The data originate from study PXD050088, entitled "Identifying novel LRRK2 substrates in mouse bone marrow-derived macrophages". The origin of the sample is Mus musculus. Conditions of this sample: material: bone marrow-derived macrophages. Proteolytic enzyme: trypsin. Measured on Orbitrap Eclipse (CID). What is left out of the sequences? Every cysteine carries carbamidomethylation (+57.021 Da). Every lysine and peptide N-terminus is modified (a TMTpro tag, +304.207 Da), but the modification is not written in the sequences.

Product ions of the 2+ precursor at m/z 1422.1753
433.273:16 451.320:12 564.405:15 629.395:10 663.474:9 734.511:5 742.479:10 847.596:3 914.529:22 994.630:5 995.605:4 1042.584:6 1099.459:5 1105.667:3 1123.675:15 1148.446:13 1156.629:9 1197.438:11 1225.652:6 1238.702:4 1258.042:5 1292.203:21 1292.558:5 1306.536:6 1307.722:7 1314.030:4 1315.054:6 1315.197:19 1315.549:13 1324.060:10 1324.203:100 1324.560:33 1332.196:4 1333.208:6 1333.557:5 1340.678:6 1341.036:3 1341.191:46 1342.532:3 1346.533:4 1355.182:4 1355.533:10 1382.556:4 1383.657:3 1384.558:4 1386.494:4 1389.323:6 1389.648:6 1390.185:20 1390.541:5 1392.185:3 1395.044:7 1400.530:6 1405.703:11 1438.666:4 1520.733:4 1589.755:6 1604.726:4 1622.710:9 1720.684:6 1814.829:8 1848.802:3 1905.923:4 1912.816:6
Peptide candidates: {"QPVIGDQNS[Phospho]DS[Phospho]DEM[Oxidation]LAVLK": "99%"}
Modified residues: phosphorylation on S9, phosphorylation on S11 and oxidation on M14
Molecular formula: C102[13C]14H195N25[15N]4O46P2S
Protein match: Transcriptional regulator ATRX (Atrx, Q61687)
Residues: 709-727
Species: Mus musculus
Neutral mass: 2842.336 Da
Residues whose order the peaks leave open: P2-V3, G5-D6
Peak labels:
- 451.32: y1
- 564.41: y2
- 663.47: y3
- 734.51: y4
- 847.60: y5
- 994.63: y6
- 1123.68: y7
- 1238.70: y8
- 1405.70: y9
- 1520.73: y10
- 433.27: b1
- 629.40: b3
- 742.48: b4
- 914.53: b6
- 1042.58: b7
- 1156.63: b8
- 1438.67: b10
- 1720.68: b12
- 1105.67: y7-H2O
- 1307.72: y9-H3PO4
- 1589.76: y11-H3PO4
- 1912.82: y13-NH3
- 1225.65: b9-H3PO4
- 1340.68: b10-H3PO4
- 1622.71: b12-H3PO4
- 1390.19: parent-CH4SO++